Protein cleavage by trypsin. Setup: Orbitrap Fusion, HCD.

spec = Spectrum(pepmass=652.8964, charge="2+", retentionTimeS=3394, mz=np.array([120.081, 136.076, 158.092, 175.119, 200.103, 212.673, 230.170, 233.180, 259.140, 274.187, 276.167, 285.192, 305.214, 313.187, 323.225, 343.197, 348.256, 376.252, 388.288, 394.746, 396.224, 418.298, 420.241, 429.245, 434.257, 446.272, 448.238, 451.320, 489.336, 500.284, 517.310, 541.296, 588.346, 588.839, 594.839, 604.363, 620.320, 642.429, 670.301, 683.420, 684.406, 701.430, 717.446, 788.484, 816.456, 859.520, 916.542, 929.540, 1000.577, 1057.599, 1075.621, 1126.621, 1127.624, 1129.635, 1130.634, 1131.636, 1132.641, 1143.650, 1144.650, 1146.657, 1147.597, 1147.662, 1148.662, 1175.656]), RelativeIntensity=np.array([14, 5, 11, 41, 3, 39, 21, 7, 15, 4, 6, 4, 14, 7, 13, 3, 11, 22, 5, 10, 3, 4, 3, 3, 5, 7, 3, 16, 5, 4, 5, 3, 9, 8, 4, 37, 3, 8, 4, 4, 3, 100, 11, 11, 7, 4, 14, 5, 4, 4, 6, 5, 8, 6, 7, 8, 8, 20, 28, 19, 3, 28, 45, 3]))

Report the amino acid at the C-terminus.
Arginine [R].

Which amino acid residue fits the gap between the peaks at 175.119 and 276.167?
Gap: 101.048 | Match: threonine (T) | Residue mass: 101.048

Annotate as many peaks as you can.
mz,ion
158.092,y1-NH3
175.119,y1
200.103,int(AAG)
259.140,y2-NH3
276.167,y2
305.214,cleaved tag
313.187,int(IAAG)
343.197,int(AGIT)
348.256,a1
376.252,b1
429.245,y4-NH3
446.272,y4
489.336,b2
500.284,y5-NH3
517.310,y5
588.346,y6
604.363,b3
683.420,y7-H2O
684.406,y7-NH3
701.430,y7
717.446,b4
788.484,b5
816.456,y8
859.520,b6
916.542,b7
929.540,y9

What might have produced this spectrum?
(tmtpro)-ALDIAAGITR
Chance of being right: 99%

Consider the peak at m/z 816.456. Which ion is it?
m/z 816.456 represents y8, namely the last 8 residues (DIAAGITR), charge 1+.

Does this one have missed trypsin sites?
Zero.

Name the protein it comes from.
Receptor expression-enhancing protein 6 (Reep6, Q5XI60), residues 162 to 171.